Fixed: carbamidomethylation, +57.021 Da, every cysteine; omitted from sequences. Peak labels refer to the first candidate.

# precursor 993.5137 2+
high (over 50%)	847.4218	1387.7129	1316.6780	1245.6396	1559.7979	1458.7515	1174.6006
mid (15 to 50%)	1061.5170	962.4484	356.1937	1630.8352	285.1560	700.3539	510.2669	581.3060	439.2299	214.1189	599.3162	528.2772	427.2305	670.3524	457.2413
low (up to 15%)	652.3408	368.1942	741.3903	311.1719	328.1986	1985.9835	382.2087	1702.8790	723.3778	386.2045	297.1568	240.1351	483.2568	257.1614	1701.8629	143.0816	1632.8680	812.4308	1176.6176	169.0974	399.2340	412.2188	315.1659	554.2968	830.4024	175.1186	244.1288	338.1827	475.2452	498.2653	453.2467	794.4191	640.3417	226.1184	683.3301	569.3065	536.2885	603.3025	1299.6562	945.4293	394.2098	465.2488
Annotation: y7 = 847.4218, y13 = 1387.7129, y12 = 1316.6780, y11 = 1245.6396, y15 = 1559.7979, y14 = 1458.7515, y10 = 1174.6006, y9 = 1061.5170, y8 = 962.4484, b5 = 356.1937, y16 = 1630.8352, b4 = 285.1560, y6 = 700.3539, b7-H2O = 510.2669, b8-H2O = 581.3060, b3 = 214.1189, b8 = 599.3162, b7 = 528.2772, b6 = 427.2305, b9 = 670.3524, b9-H2O = 652.3408, b10 = 741.3903, a5 = 328.1986, y17 M+1 = 1702.8790, b10-H2O = 723.3778, a4 = 257.1614, y17 = 1701.8629, b2 = 143.0816, b11 = 812.4308, a6 = 399.2340, internal AAAT = 315.1659, y7-NH3 = 830.4024, y1 = 175.1186, internal AAT = 244.1288, y2 = 338.1827, y3 = 475.2452, b11-H2O = 794.4191, internal PGA = 226.1184, y6-NH3 = 683.3301, y5 = 603.3025, y12-NH3 = 1299.6562, y8-NH3 = 945.4293
Interpretation: AAAAAATAAAALVDFPGAHYR
Confidence in the match: 99%
Modified residues: none | Molecular formula: C89H136N26O26 | Monoisotopic mass: 1985.0119 Da | Mass error: +0.5 ppm | Explained intensity: 87% | Bond coverage: 18 of 20 | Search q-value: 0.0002 | Protein match: Trifunctional purine biosynthetic protein adenosine-3 (LOC113499068, A0A7E5W3W1) | Protein positions: 401-421 | Observed mass: 1985.013 Da

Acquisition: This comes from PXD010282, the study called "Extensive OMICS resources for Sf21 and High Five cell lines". The study's record names Spodoptera frugiperda and Trichoplusia ni. Sample details: strain: High Five; material: cells; extract: tryptic peptides, high pH reversed-phase prefractionated; method: MaxQuant Andromeda peak list, HCD FTMS. Digest: trypsin. Multiply charged fragments may be listed at their singly charged m/z, since the data were charge-deconvoluted.